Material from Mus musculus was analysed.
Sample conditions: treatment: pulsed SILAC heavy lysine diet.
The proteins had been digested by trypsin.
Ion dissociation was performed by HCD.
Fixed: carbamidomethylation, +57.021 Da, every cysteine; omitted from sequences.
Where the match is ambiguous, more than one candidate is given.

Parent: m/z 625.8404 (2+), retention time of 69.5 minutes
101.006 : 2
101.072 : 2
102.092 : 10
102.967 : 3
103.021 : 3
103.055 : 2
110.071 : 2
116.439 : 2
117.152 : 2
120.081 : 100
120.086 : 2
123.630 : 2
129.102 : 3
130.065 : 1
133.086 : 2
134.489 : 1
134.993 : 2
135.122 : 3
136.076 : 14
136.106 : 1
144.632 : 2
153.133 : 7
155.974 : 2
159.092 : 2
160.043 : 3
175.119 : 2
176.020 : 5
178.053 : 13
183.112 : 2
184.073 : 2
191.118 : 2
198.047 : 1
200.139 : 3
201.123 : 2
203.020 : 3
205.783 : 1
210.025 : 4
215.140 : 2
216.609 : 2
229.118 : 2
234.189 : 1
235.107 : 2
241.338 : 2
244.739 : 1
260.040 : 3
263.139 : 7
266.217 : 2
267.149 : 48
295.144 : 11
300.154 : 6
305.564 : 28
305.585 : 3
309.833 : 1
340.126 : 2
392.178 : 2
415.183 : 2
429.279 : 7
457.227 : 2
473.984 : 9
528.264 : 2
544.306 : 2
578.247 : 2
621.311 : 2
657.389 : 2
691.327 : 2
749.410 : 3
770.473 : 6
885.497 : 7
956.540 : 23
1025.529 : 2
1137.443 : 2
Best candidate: FFADLLDYIK[Label:13C(6)] [secure]
PTMs: a heavy SILAC label on K10
Backbone bonds with an ion: 8 of 9
Organism: Mus musculus
Neutral mass: 1249.666 Da
Fragment annotation:
120.081 → imm F
135.122 → y1-H2O
136.076 → imm Y
136.106 → y1-NH3
153.133 → y1
201.123 → internal DL-CO
229.118 → internal DL
266.217 → y2
267.149 → a2
295.144 → b2
300.154 → internal ADL
392.178 → internal LDY
429.279 → y3
457.227 → internal DLLD
544.306 → y4
657.389 → y5
770.473 → y6
885.497 → y7
956.540 → y8